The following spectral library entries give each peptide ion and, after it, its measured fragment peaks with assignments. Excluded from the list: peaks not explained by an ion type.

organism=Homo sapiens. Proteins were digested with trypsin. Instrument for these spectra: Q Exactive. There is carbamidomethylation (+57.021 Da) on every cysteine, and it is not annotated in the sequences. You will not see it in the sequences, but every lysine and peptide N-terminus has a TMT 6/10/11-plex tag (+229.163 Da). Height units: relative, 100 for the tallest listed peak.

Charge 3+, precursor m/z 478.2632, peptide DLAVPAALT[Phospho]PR
    [529.3169:100] = b3
    [272.1708:94] = y2
    [458.2793:91] = b2
    [345.1960:85] = b1
    [430.2849:39] = a2
    [141.1018:33] = internal-PA-CO
    [501.3222:30] = a3
    [175.1185:29] = y1
    [628.3828:26] = b4
    [169.0967:26] = internal-PA
    [539.3286:21] = y5-H3PO4
    [255.1441:15] = y2-NH3
    [240.1335:13] = internal-PAA
    [230.1696:12] = tag ion
    [468.2921:11] = y4-H3PO4
    [355.2081:9] = y3-H3PO4
    [600.3896:7] = a4
    [158.0918:6] = y1-NH3
    [254.1603:6] = y2-H2O
    [268.1645:5] = internal-AVP
    [708.3465:3] = y6
    [197.1276:3] = internal-VP
    [112.0863:2] = imm(R-NH3)
Confidence: almost certain, 99%

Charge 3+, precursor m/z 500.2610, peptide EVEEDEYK
    [376.2751:100] = y1
    [359.2121:63] = b1
    [136.0756:56] = imm(Y)
    [230.1699:50] = tag ion
    [539.3384:49] = y2
    [587.3230:45] = b3
    [458.2804:42] = b2
    [831.3913:34] = b5
    [331.2173:18] = a1
    [430.2856:17] = a2
    [559.3283:14] = a3
    [716.3648:13] = b4
    [688.3710:7] = a4
    [650.3702:7] = y3-H2O
    [227.0658:7] = internal-ED-H2O
    [245.0763:6] = internal-ED
    [217.0816:6] = internal-ED-CO
    [668.3809:6] = y3
    [813.3812:4] = b5-H2O
    [359.2489:3] = y1-NH3
    [960.4330:3] = b6
    [783.4057:3] = y4
    [932.4390:3] = a6
    [698.3530:2] = b4-H2O
    [440.2696:2] = b2-H2O
Confidence: almost certain, 99%